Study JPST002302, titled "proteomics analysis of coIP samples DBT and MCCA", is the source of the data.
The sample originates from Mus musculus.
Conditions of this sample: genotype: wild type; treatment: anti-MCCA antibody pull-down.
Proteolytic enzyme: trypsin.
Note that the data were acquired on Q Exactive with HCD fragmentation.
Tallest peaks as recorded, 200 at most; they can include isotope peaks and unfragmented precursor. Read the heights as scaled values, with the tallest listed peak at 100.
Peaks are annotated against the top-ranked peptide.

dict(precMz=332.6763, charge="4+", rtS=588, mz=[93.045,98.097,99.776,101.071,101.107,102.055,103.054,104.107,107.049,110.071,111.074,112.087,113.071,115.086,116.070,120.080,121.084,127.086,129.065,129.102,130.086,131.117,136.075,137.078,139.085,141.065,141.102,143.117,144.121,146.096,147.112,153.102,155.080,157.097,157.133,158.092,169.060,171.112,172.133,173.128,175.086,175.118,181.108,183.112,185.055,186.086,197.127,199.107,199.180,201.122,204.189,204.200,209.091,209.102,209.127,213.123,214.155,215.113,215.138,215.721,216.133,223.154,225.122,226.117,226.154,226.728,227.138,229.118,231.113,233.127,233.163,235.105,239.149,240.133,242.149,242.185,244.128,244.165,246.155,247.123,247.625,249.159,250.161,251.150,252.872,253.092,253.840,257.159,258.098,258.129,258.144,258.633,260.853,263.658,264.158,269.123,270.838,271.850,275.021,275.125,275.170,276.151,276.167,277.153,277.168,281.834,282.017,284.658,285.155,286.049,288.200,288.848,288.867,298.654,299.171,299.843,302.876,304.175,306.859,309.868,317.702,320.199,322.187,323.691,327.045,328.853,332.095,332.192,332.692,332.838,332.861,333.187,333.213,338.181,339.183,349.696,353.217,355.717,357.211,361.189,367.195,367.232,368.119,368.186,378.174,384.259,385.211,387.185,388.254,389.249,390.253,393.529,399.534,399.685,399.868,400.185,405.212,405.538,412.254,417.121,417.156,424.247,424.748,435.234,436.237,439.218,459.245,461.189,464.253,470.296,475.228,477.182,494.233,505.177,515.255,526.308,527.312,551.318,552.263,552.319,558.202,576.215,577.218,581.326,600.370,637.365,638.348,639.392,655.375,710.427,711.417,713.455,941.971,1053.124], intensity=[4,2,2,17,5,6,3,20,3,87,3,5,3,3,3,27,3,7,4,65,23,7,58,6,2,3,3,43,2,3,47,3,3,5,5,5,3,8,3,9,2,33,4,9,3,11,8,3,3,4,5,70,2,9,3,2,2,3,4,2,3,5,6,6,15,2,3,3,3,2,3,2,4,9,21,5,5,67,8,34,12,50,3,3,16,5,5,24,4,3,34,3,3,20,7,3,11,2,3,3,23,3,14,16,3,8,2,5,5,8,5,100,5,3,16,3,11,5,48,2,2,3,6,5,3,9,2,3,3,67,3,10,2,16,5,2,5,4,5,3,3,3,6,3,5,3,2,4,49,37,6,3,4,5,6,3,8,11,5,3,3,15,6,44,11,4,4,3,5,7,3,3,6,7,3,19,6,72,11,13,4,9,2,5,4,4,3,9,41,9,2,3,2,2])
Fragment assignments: 110.071: imm(H), 111.074: imm(H) iso1, 112.087: imm(R-NH3), 158.092: y1-NH3, 175.118: y1, 201.122: a2, 229.118: b2, 263.658: y4++, 264.158: y4++ iso1, 276.167: y2, 277.168: y2 iso1, 320.199: y5++, 328.853: y8+++, 355.717: y6++, 367.195: y9+++, 389.249: y3, 390.253: y3 iso1, 405.538: y10+++, 424.247: y7++, 424.748: y7++ iso1, 526.308: y4, 527.312: y4 iso1, 639.392: y5, 710.427: y6
Leading candidate: LDDHHALHLTR, 99%
Elemental formula: C57H90N20O17
Precursor error: -2.4 ppm
Explained intensity: 16%
Cleavages seen: 10 of 10
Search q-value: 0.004
From protein: Methylcrotonoyl-CoA carboxylase beta chain, mitochondrial (Mccc2, Q3ULD5)
Protein's organism: Mus musculus
Cleavage: one end was not made by the enzyme
Residues the ladder does not order: none